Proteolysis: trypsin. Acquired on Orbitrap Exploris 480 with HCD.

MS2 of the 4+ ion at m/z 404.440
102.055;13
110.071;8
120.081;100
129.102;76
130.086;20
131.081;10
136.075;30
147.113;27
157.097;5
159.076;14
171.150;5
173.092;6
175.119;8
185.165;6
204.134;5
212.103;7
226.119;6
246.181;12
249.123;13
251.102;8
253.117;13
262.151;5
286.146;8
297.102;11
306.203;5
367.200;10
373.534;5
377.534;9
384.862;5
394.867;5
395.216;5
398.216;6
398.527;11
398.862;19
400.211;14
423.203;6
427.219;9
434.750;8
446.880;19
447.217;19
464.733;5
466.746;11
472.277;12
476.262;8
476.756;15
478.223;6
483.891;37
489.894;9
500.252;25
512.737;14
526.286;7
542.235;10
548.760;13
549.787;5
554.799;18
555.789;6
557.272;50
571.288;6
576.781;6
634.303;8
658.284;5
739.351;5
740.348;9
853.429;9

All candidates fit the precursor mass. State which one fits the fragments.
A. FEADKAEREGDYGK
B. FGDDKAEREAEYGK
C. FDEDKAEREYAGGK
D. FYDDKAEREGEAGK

A.

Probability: 0.99
Peak labels: 147.113 [y1] | 204.134 [y2] | 367.200 [y3] | 512.737 [y9^2] | 576.781 [y10^2] | 384.862 [y10^3] | 634.303 [y11^2] | 423.203 [y11^3] | 446.880 [y12^3] | 489.894 [y13^3] | 129.102 [y1-18] | 130.086 [y1-17] | 249.123 [a2] | 102.055 [Imm-E] | 120.081 [Imm-F] | 136.075 [Imm-Y] | 447.217 [y12^3 M+1]